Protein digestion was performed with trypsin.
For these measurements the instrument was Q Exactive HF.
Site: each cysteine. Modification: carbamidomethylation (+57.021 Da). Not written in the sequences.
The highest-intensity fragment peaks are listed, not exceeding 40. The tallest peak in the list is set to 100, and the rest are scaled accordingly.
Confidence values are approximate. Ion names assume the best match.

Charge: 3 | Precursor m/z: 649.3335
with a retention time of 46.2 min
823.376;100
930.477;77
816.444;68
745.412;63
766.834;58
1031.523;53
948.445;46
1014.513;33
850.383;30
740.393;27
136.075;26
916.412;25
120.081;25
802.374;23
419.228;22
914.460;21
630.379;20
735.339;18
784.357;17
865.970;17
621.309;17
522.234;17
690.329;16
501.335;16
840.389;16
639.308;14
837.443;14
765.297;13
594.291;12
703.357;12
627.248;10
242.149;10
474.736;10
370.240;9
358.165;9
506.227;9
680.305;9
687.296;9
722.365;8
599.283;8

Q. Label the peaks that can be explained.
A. 501.335 y4, 630.379 y5 +E, 745.412 y6 +D, 816.444 y7 +A, 930.477 y8 +N, 1031.523 y9 +T, 639.308 b6, 802.374 b7 +Y, 370.240 y3-18, 1014.513 y9-17, 621.309 b6-18, 784.357 b7-18, 242.149 internal LQ, 120.081 immonium F, 136.075 immonium Y

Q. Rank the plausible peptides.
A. FGVTAYYLTNADELQIK
Match confidence: 99%
Next best: -

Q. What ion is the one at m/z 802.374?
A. What appears at m/z 802.374 is b7, namely the first 7 residues (FGVTAYY), charge 1+.